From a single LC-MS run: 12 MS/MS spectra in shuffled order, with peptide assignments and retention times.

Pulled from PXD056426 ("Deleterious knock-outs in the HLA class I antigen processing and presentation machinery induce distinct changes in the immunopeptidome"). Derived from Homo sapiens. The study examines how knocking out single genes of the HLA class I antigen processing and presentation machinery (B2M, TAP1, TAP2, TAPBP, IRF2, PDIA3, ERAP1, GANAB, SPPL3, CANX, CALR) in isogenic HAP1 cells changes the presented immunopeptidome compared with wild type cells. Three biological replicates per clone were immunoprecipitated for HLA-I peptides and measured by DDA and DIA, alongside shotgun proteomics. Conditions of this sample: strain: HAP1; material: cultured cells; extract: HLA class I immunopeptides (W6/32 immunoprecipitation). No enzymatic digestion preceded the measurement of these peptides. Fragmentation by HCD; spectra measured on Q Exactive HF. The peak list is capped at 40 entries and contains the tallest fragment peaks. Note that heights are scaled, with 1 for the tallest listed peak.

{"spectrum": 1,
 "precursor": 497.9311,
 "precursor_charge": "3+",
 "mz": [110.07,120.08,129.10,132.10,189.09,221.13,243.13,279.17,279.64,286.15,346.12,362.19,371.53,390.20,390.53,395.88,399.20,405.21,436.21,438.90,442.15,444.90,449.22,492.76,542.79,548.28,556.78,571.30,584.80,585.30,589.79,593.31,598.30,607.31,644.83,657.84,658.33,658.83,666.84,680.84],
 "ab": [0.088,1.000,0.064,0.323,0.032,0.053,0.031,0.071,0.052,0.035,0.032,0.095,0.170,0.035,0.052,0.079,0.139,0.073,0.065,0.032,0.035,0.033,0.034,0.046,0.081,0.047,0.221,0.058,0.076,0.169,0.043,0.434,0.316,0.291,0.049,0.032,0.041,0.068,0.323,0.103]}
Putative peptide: REYHERLQTFL
Posterior probability: 99%
Close rivals: none close
Assigned peaks:
imm F	120.08
y1	132.10
b9-H2O(2+)	598.30
b9(2+)	607.31
b8(2+)	556.78
b10(2+)	680.84
imm H	110.07
y2	279.17
b6(2+)	436.21
b7(2+)	492.76
b2	286.15
b3	449.22
RT (min): 58.0

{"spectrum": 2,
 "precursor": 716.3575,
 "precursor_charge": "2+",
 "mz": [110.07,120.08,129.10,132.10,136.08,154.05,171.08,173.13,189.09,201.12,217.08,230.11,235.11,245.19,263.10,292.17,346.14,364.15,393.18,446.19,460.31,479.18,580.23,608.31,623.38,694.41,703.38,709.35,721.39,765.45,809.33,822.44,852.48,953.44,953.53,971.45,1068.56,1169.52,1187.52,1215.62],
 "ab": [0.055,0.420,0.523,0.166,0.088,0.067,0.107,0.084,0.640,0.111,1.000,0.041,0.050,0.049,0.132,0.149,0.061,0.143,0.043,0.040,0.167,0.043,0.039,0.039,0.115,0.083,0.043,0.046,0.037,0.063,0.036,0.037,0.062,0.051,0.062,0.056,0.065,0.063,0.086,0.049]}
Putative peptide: SEFDTSAAYKSIL
Posterior probability: 99%
Close rivals: none close
Assigned peaks:
b2	217.08
a2	189.09
imm F	120.08
y4	460.31
y1	132.10
int YK	292.17
b3	364.15
int FD	263.10
y5	623.38
int SI	201.12
imm Y	136.08
b11	1187.52
int SI-CO	173.13
y6	694.41
y10	1068.56
y7	765.45
b11-H2O	1169.52
y8	852.48
y9	953.53
b3-H2O	346.14
int AY	235.11
y11	1215.62
y2	245.19
int SAAY	393.18
b4	479.18
int SAA	230.11
b5	580.23
b8	809.33
RT (min): 89.6

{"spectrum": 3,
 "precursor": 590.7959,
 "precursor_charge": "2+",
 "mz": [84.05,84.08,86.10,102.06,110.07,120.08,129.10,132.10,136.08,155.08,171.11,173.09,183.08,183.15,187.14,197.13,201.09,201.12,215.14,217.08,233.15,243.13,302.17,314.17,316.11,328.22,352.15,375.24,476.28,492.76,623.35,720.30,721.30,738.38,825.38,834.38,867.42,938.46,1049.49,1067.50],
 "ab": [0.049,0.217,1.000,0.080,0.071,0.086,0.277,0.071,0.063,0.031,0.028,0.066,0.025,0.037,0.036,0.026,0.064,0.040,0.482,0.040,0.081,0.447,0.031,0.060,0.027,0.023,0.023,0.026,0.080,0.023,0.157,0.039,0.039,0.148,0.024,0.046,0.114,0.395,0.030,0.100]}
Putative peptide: IEAEDFTSRL
Posterior probability: 99%
Close rivals: none close
Assigned peaks:
imm L/I	86.10
a2	215.14
b2	243.13
y8	938.46
y5	623.35
y6	738.38
y7	867.42
y9	1067.50
imm F	120.08
imm E	102.06
y4	476.28
y1	132.10
int EA-CO	173.09
int EA	201.09
b3	314.17
imm E-H2O	84.05
b9	1049.49
int AED	316.11
y3	375.24
int EA-H2O	183.08
RT (min): 79.3

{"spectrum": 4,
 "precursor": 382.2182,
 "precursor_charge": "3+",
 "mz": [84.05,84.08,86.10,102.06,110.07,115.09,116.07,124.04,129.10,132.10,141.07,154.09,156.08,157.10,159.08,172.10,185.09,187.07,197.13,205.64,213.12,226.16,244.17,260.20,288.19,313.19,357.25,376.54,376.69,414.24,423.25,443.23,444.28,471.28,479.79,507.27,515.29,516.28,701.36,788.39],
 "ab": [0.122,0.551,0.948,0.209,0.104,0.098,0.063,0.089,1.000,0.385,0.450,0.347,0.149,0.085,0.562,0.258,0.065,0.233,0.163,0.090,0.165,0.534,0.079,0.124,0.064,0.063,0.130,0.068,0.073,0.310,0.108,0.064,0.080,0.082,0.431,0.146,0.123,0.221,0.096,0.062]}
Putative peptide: GETREKSPKL
Posterior probability: 99%
Close rivals: none close
Assigned peaks:
imm L/I	86.10
a2	159.08
imm K-NH3	84.08
y8(2+)	479.79
y1	132.10
b2	187.07
imm E	102.06
b9(2+)	507.27
y3	357.25
y2	260.20
int TREK	515.29
imm E-H2O	84.05
b6	701.36
y8-NH3(2+)	471.28
y4	444.28
prec-NH3(3+)	376.54
b8(2+)	443.23
int KSP	313.19
b7	788.39
RT (min): 17.4

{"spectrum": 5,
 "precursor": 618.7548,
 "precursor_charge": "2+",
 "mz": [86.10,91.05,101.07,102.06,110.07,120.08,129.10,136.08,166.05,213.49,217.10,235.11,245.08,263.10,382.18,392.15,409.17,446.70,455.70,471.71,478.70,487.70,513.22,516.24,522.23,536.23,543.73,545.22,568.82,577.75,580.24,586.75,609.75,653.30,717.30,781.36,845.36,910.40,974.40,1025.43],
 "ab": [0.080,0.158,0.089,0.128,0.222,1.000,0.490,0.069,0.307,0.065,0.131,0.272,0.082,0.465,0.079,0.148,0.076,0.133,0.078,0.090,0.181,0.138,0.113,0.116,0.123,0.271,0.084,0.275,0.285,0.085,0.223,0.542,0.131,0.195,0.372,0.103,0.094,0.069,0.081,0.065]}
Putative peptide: FDEQHREEM(ox)
Posterior probability: 99%
Close rivals: none close
Assigned peaks:
imm F	120.08
prec-CH4SO(2+)	586.75
b2	263.10
y5	717.30
y1	166.05
y8(2+)	545.22
a2	235.11
b8(2+)	536.23
y4	580.24
imm H	110.07
y5-CH4SO	653.30
y7-H2O(2+)	478.70
b3	392.15
y7(2+)	487.70
prec-H2O(2+)	609.75
imm E	102.06
y4-CH4SO	516.24
y8-CH4SO(2+)	513.22
y6-CH4SO	781.36
y6	845.36
b7(2+)	471.71
imm Q	101.07
int DE	245.08
y7	974.40
y7-CH4SO(2+)	455.70
y7-CH4SO	910.40
y8-CH4SO	1025.43
RT (min): 41.2

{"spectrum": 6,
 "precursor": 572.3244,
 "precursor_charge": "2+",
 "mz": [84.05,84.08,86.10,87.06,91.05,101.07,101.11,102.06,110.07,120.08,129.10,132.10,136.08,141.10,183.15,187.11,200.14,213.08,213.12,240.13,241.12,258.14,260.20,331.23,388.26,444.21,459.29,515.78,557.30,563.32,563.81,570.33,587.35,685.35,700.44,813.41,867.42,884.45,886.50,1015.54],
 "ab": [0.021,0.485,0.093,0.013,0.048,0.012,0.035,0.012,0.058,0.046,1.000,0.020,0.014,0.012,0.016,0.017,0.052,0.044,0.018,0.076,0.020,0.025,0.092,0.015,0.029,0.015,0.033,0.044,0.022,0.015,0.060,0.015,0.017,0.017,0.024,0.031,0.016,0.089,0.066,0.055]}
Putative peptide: KEGEIQAGAKL
Posterior probability: 99%
Close rivals: none close
Assigned peaks:
imm K-NH3	84.08
imm L/I	86.10
y2	260.20
b9	884.45
b2-H2O	240.13
y9	886.50
prec-NH3(2+)	563.81
y10	1015.54
a1	101.11
y5	459.29
b8	813.41
y4	388.26
b2	258.14
y7	700.44
b5	557.30
imm E-H2O	84.05
y1	132.10
b2-NH3	241.12
y6	587.35
b6	685.35
b9-NH3	867.42
b4	444.21
prec-H2O(2+)	563.32
y3	331.23
y6-NH3	570.33
imm Q	101.07
imm E	102.06
RT (min): 38.7

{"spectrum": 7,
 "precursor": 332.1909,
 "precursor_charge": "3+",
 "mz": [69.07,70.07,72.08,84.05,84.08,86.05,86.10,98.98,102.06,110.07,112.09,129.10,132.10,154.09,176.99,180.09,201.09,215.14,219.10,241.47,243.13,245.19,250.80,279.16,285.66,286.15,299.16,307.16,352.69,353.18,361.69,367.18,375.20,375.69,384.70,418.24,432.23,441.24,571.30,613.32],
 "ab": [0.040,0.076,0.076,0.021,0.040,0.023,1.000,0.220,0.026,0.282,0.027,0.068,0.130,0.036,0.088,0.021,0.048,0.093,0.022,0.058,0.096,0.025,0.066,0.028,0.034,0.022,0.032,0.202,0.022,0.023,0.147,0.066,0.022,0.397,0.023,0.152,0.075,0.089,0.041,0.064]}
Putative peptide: REGGGRHII
Posterior probability: 98%
Close rivals: none close
Assigned peaks:
imm L/I	86.10
b7(2+)	375.69
imm H	110.07
b6(2+)	307.16
y1	132.10
b8(2+)	432.23
b7-NH3(2+)	367.18
b6	613.32
imm R-NH3	112.09
imm E	102.06
y2	245.19
b2	286.15
imm E-H2O	84.05
RT (min): 17.8

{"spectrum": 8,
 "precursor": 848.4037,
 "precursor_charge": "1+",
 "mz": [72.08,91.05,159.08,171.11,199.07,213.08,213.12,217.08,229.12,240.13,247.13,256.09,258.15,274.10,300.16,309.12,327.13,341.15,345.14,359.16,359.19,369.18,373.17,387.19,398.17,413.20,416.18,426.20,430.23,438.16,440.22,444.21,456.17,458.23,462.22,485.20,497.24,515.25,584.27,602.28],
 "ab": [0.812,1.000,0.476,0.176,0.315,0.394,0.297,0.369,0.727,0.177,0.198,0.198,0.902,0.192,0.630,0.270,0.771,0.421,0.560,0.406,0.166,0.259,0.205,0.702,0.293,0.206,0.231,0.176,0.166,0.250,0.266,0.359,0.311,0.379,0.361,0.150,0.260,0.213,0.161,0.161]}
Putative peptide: SAVEAGSEV
Posterior probability: 99%
Close rivals: none close
Assigned peaks:
b3	258.15
imm V	72.08
y2-H2O	229.12
b4	387.19
int AVE	300.16
int EAGS	345.14
b2	159.08
b5	458.23
y5	462.22
y5-H2O	444.21
b5-H2O	440.22
b6-H2O	497.24
b4-H2O	369.18
b6	515.25
y4-H2O	373.17
int GSE-H2O	256.09
y2	247.13
int GSE	274.10
a4	359.19
a5	430.23
b7	602.28
b7-H2O	584.27
RT (min): 41.3

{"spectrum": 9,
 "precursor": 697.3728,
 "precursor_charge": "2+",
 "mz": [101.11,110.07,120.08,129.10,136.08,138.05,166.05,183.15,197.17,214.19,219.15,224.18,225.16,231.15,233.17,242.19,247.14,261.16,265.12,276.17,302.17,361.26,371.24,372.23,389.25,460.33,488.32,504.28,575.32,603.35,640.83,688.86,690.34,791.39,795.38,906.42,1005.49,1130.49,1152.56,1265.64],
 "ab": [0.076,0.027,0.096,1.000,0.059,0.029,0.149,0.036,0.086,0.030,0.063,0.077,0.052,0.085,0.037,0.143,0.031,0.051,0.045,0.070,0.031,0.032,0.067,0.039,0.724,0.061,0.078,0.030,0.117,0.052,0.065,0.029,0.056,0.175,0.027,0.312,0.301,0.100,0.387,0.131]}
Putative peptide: KLFVDTDADTRL
Posterior probability: 99%
Close rivals: none close
Assigned peaks:
b3	389.25
y10	1152.56
y8	906.42
b9	1005.49
y7	791.39
b2	242.19
y11	1265.64
y5	575.32
imm F	120.08
b4	488.32
b2-H2O	224.18
a1	101.11
b3-H2O	371.24
int FV-CO	219.15
a4	460.33
y6	690.34
b5	603.35
b2-NH3	225.16
int LF	261.16
b3-NH3	372.23
int LF-CO	233.17
a3	361.26
int FV	247.14
a2	214.19
y4	504.28
RT (min): 70.3

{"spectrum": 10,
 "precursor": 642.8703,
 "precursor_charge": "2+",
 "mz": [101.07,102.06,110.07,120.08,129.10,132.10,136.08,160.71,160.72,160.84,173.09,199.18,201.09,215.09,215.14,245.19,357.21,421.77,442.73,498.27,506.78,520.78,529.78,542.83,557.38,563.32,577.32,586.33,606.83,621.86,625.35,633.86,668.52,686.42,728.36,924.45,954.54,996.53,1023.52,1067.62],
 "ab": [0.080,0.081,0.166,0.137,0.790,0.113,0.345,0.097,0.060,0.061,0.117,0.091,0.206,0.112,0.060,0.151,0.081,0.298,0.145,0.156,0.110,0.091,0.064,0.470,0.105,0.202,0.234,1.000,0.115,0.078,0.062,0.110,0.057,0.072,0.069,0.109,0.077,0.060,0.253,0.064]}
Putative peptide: AEIERERGVIL
Posterior probability: 99%
Close rivals: none close
Assigned peaks:
y9(2+)	542.83
y7(2+)	421.77
b9-NH3	1023.52
b10(2+)	577.32
b2	201.09
y2	245.19
b7(2+)	442.73
a2	173.09
y1	132.10
prec-H2O(2+)	633.86
b8-NH3	924.45
y5	557.38
b9(2+)	520.78
imm E	102.06
y8-NH3	954.54
y6	686.42
b6	728.36
y9-NH3	1067.62
RT (min): 57.5

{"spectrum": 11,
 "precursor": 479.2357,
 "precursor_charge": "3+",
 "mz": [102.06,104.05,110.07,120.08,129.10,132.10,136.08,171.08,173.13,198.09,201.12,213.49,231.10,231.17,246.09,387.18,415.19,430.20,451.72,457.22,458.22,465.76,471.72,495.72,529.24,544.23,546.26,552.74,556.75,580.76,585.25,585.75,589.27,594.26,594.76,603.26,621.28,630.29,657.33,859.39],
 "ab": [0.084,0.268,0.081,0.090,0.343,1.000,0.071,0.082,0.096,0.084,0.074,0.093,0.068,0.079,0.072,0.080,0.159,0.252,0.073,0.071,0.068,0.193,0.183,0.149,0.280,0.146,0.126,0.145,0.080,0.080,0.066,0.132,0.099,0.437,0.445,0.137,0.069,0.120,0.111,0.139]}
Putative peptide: REENKSDMNTVL
Posterior probability: 99%
Close rivals: none close
Assigned peaks:
y1	132.10
b10-NH3(2+)	594.76
b10-H2O(2+)	594.26
b4	529.24
imm M	104.05
b7(2+)	430.20
b3	415.19
b8(2+)	495.72
b9-NH3(2+)	544.23
b9(2+)	552.74
b7	859.39
b10(2+)	603.26
b5	657.33
int TV-CO	173.13
imm E	102.06
y2	231.17
int TV	201.12
int MN	246.09
RT (min): 43.0

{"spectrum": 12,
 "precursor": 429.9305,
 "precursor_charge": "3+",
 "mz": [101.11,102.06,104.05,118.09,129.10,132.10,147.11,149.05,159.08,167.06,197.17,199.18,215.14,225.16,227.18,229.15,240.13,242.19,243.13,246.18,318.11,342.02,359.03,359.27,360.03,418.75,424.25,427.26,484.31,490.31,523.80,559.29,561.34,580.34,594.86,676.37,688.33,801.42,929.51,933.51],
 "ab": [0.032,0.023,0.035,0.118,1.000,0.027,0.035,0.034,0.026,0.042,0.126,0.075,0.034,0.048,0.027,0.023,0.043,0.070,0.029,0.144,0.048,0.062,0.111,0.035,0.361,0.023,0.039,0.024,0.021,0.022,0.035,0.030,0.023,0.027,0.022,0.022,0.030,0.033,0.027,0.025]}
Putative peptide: KIIEKDAMIKV
Posterior probability: 99%
Close rivals: none close
Assigned peaks:
y2	246.18
y1	118.09
b2	242.19
b2-NH3	225.16
int DAM	318.11
prec-NH3(3+)	424.25
y9(2+)	523.80
imm M	104.05
y3	359.27
a1	101.11
y10(2+)	580.34
b8	929.51
y8	933.51
imm E	102.06
y5	561.34
y2-NH3	229.15
y6	676.37
y4	490.31
b4	484.31
RT (min): 52.2